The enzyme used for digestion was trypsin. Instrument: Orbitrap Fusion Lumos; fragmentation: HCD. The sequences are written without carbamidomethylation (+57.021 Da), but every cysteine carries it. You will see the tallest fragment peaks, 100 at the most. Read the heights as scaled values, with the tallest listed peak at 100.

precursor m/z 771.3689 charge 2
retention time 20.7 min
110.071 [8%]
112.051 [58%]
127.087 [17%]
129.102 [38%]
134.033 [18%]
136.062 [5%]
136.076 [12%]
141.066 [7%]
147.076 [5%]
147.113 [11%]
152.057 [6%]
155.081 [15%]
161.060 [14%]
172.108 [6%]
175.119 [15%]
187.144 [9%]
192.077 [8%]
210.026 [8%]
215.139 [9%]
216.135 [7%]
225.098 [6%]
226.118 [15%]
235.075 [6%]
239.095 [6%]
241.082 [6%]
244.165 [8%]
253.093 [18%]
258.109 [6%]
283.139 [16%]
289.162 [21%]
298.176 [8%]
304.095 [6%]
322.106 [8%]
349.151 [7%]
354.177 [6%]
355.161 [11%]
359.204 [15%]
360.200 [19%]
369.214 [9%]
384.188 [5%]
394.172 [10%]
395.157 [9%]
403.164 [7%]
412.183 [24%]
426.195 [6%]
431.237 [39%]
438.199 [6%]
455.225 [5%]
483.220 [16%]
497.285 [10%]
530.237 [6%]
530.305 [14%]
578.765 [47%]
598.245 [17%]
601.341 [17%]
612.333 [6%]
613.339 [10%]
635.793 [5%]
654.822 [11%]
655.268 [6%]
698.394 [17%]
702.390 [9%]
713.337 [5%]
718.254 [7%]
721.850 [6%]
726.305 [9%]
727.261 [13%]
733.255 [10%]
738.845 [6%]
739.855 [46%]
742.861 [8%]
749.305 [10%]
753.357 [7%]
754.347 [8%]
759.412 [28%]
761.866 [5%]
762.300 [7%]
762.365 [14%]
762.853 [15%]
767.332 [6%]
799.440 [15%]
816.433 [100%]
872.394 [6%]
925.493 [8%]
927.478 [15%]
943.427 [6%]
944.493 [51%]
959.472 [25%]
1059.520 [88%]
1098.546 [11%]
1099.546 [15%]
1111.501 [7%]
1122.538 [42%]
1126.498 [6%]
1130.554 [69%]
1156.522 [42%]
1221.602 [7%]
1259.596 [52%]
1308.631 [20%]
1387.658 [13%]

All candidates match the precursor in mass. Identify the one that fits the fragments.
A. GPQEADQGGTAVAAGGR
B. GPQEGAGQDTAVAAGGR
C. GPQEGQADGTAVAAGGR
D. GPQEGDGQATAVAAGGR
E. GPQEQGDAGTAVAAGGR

A - GPQEADQGGTAVAAGGR.

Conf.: 99%
Peak assignments: 127.09 is a2, 155.08 is b2, 175.12 is y1, 226.12 is internal PQ, 258.11 is internal QE, 283.14 is b3, 289.16 is y3, 355.16 is internal PQE, 360.20 is y4, 384.19 is a4, 394.17 is b4-H2O, 395.16 is b4-NH3, 412.18 is b4, 426.20 is internal PQEA, 431.24 is y5, 455.23 is a5, 483.22 is b5, 530.31 is y6, 598.25 is b6, 601.34 is y7, 702.39 is y8, 726.31 is b7, 742.86 is y16(2+), 759.41 is y9, 762.37 is p-H2O(2+), 762.85 is p-NH3(2+), 816.43 is y10, 944.49 is y11, 1059.52 is y12, 1111.50 is b12, 1130.55 is y13, 1259.60 is y14, 1387.66 is y15
Probably mixed in: SM(+15.99)SVYCTPNKPSR [z=2] - 235.08 is b2, 322.11 is b3, 359.20 is y3, 698.39 is y6, 799.44 is y7, 959.47 is y8, 1122.54 is y9, 1221.60 is y10, 1308.63 is y11